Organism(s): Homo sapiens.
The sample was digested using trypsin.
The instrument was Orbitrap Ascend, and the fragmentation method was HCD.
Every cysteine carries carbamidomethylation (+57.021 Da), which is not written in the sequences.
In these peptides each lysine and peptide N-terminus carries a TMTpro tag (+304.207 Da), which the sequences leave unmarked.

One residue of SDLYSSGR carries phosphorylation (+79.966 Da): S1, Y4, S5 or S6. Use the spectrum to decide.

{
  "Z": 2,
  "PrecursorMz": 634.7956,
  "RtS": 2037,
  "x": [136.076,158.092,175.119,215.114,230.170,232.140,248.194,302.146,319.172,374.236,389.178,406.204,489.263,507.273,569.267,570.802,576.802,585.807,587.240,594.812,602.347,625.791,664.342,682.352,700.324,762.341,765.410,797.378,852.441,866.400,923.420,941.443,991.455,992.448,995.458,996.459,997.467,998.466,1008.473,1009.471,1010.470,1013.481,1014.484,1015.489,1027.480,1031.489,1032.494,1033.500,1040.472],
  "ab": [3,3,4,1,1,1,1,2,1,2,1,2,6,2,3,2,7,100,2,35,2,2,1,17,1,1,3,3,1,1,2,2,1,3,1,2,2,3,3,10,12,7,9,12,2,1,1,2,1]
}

Supporting ion data: y5 at 569.267, y6 at 682.352 and y7 at 797.378. Fit: S1, not Y4. The assignment to S1 agrees with y5 at 569.267, y6 at 682.352 and y7 at 797.378, while the assignment to S5 does not. S1 fits y5 at 569.267, y6 at 682.352 and y7 at 797.378; the alternative, S6, fails to. S[+79.9663]DLYSSGR, with S1 as the site.

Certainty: secure
Explained peaks: imm. Y (136.076), y1-NH3 (158.092), y1 (175.119), y2-NH3 (215.114), y2 (232.140), y3-NH3 (302.146), y3 (319.172), y4-NH3 (389.178), y4 (406.204), b2-H3PO4 (489.263), y5 (569.267), precursor-H3PO4^2 (585.807), b2 (587.240), b3-H3PO4 (602.347), precursor-H2O^2 (625.791), y6-H2O (664.342), y6 (682.352), b3 (700.324), b4-H3PO4 (765.410), y7 (797.378), b5-H3PO4 (852.441)